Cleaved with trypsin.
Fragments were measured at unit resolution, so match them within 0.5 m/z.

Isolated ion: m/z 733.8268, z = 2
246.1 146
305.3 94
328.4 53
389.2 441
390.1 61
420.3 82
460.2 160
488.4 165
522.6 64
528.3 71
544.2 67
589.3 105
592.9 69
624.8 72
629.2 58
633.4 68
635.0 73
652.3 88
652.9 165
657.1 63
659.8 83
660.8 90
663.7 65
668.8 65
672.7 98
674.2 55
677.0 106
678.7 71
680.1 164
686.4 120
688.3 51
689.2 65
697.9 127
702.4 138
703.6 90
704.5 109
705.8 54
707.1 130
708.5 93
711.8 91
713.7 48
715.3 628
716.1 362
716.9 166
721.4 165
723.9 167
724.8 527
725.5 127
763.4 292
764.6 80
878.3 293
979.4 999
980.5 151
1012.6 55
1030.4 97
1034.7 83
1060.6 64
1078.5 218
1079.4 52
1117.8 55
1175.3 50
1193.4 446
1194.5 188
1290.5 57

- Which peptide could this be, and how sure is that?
  C[+57.0215]LDVTDGNTADGTK
Match confidence: firm

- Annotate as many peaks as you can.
  * 246.1 = a2
* 305.3 = y3
* 389.2 = b3
* 390.1 = b3 M+1
* 420.3 = y4
* 460.2 = a4
* 488.4 = b4
* 589.3 = b5
* 686.4 = b6-H2O
* 688.3 = y7-H2O
* 689.2 = y7-NH3
* 704.5 = b6
* 724.8 = prec-H2O(2+)
* 763.4 = y8
* 878.3 = y9
* 979.4 = y10
* 980.5 = y10 M+1
* 1030.4 = b10-NH3
* 1060.6 = y11-H2O
* 1078.5 = y11
* 1079.4 = y11 M+1
* 1193.4 = y12
* 1194.5 = y12 M+1

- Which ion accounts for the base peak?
  The signal at m/z 979.4 corresponds to y10, namely the last 10 residues (TDGNTADGTK), charge 1+.

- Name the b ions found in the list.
  b3, b4, b5 and b6.

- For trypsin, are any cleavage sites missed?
  No.